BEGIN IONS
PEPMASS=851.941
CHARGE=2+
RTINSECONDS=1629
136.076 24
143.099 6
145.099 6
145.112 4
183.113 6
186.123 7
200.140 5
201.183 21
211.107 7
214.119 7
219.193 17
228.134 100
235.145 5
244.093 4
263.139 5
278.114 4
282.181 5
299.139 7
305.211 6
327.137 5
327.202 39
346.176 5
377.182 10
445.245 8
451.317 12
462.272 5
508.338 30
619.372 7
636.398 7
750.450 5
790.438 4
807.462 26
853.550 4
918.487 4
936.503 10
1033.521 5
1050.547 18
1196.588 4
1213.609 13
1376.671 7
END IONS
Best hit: INVYYNEGNQGK[iTRAQ8plex]
Posterior probability: 0.99
Modifications: an iTRAQ 8-plex tag on K12
Molecular formula: C68[13C]7H115N20[15N]O24
Share of listed intensity explained: 78%
Backbone bonds with an ion: 9 of 11
Observed mass: 1701.867 Da
Stretches of unproven order: I1-N2, G8-N9
Peaks accounted for: 228.134 = b2+; 327.202 = b3+; 508.338 = y2+; 807.462 = y5+; 136.076 = imm. Y; 1050.547 = y7+; 1213.609 = y8+; 451.317 = y1+; 936.503 = y6+; 377.182 = int. NVY; 186.123 = int. NV-CO; 214.119 = int. NV; 636.398 = y3+; 1376.671 = y9+; 211.107 = b2-NH3+; 619.372 = y3-NH3+; 305.211 = tag ion; 263.139 = int. VY; 235.145 = int. VY-CO; 200.140 = a2+; 1033.521 = y7-NH3+; 278.114 = int. YN; 1196.588 = y8-NH3+; 918.487 = y6-H2O+; 244.093 = int. NE; 790.438 = y5-NH3+

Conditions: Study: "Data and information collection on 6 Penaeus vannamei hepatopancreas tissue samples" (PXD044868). The sample comes from Penaeus vannamei. Sample conditions: material: hepatopancreas; treatment: white spot syndrome virus infection; time: 12 h post infection. Digestion protease: trypsin. For these measurements the instrument was Q Exactive HF.